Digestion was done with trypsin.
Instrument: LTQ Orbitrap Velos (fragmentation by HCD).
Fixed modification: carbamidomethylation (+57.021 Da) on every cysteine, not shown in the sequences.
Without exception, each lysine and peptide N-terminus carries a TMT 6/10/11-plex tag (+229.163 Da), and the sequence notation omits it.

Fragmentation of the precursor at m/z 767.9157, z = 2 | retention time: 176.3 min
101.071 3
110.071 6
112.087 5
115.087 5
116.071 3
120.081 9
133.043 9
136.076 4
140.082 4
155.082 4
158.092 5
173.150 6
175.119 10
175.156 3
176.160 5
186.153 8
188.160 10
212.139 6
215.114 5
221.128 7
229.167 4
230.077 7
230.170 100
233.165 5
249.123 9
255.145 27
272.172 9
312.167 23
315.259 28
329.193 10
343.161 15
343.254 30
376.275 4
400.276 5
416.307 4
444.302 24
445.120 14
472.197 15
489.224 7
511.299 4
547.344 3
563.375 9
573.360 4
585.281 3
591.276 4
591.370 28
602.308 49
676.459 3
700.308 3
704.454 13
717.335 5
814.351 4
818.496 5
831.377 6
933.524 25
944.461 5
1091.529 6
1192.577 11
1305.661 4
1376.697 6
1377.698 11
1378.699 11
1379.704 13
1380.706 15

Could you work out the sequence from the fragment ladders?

Given a precursor m/z of 767.9157 and a charge of 2+, the neutral mass equals 1533.817 Da.

y series | from C-terminus | start H2O + H+ (19.018):
y1 175.119: +156.101 = R
y2 272.172: +97.053 = P
y3 329.193: +57.021 = G
y4 489.224: +160.031 = C(+57.02)
y5 602.308: +113.084 = L/I
y6 717.335: +115.027 = D
y7 831.377: +114.042 = N
y8 944.461: +113.084 = L/I
y9 1091.529: +147.068 = F
y10 1192.577: +101.048 = T
Last y ion to whole peptide (MH+): 342.25 = L/I with the terminal +229.16

Reading from the N-terminal end, the b series starts at a proton (1.007):
b1 343.254: +342.247 = L/I with the terminal +229.16
b2 444.302: +101.048 = T
b3 591.370: +147.068 = F
b4 704.454: +113.084 = L/I
b5 818.496: +114.042 = N
b6 933.524: +115.028 = D

The match is LTFINDLCGPR (calculated mass 1533.818 Da). The masses do not tell L from I, so that choice is not read from the ladders.

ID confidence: 0.99
Peak identities:
| m/z | ion |
|---|---|
| 112.087 | immonium R-NH3 |
| 120.081 | immonium F |
| 133.043 | immonium C(cam) |
| 155.082 | int(GP) |
| 158.092 | y(1)-NH3 |
| 175.119 | y(1) |
| 221.128 | int(TF-CO) |
| 230.077 | int(ND) |
| 230.170 | intact tag |
| 249.123 | int(TF) |
| 255.145 | y(2)-NH3 |
| 272.172 | y(2) |
| 312.167 | y(3)-NH3 |
| 315.259 | a(1) |
| 329.193 | y(3) |
| 343.161 | int(IND) |
| 343.254 | b(1) |
| 416.307 | a(2) |
| 444.302 | b(2) |
| 472.197 | y(4)-NH3 |
| 489.224 | y(4) |
| 563.375 | a(3) |
| 573.360 | b(3)-H2O |
| 585.281 | y(5)-NH3 |
| 591.370 | b(3) |
| 602.308 | y(5) |
| 676.459 | a(4) |
| 700.308 | y(6)-NH3 |
| 704.454 | b(4) |
| 717.335 | y(6) |
| 814.351 | y(7)-NH3 |
| 818.496 | b(5) |
| 831.377 | y(7) |
| 933.524 | b(6) |
| 944.461 | y(8) |
| 1091.529 | y(9) |
| 1192.577 | y(10) |